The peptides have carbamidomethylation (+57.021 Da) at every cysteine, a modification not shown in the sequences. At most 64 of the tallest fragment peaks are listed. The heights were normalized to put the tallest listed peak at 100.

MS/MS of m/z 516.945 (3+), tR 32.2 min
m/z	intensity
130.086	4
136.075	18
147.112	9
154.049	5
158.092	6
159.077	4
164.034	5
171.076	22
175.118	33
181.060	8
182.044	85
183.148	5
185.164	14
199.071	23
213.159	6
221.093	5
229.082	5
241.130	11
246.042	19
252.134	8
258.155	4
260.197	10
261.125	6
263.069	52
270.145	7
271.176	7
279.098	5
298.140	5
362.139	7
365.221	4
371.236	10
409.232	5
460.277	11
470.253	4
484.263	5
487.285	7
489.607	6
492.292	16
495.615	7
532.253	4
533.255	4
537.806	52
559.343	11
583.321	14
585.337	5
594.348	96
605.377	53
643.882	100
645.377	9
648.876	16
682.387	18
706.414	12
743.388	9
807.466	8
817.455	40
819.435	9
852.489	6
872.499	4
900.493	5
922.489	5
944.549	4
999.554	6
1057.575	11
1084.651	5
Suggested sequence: DM(+15.99)VITRPDIGFLR (high)
Calculated mass: 1547.8130 Da; Cleavages seen: 8 of 12; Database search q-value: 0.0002; Protein's organism: Mus musculus
Fragment assignments:
ion	m/z
y1	175.118
y4	492.292
y5	605.377
y7	817.455
y7 2+	409.232
y8 2+	487.285
y9 2+	537.806
y10 2+	594.348
y11 2+	643.882
b2	263.069
b3	362.139
y1-NH3	158.092
y2-NH3	271.176
y9-NH3	1057.575
y10-H2O 2+	585.337
b2-CH4SO	199.071
b3-CH4SO	298.140
prec-CH4SO 3+	495.615
VI-CO internal	185.164
VI internal	213.159
TR internal	258.155

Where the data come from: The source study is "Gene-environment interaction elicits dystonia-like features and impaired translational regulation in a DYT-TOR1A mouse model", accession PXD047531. Sample source (organism): Mus musculus. The study tests whether a peripheral nerve crush injury triggers dystonia-like movement in mice carrying the DYT-TOR1A knock-in mutation, compared with wild-type mice. Cortex, striatum and cerebellum from injured and naive animals were profiled by proteomics as part of a multi-omic analysis. Conditions of this sample: material: cerebral cortex; treatment: naive (no nerve injury); fraction: 5. Enzymatic digestion was performed using trypsin. The instrument was Orbitrap Fusion, and the fragmentation method was HCD.